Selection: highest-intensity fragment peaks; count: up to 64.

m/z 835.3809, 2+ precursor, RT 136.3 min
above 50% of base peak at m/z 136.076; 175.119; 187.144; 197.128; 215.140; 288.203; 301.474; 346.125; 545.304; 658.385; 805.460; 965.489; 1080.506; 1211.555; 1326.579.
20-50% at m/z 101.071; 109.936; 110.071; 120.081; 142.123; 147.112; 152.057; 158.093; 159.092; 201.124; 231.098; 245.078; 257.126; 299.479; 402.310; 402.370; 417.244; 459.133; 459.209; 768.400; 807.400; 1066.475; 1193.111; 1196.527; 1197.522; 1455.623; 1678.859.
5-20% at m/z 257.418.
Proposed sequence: ITEDMDC(cam)FLQELR
Estimated confidence: high
Modified residues: carbamidomethylation on C7; Calculated mass: 1668.7487 Da; Precursor mass error: -0.9 ppm; Bond coverage: 11 of 12; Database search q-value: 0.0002
Assigned peaks:
101.071  imm. Q
120.081  imm. F
158.093  y(1)-17
175.119  y(1)
187.144  a(2)
197.128  b(2)-18
215.140  b(2)
231.098  int. TE
245.078  int. ED
288.203  y(2)
346.125  int. TED
417.244  y(3)
459.209  b(4)
545.304  y(4)
658.385  y(5)
805.460  y(6)
965.489  y(7)
1080.506  y(8)
1211.555  y(9)
1326.579  y(10)
1455.623  y(11)

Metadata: Sample organism: Sus scrofa domesticus. Digestion enzyme: trypsin. Fragmentation: HCD; instrument: Q Exactive HF.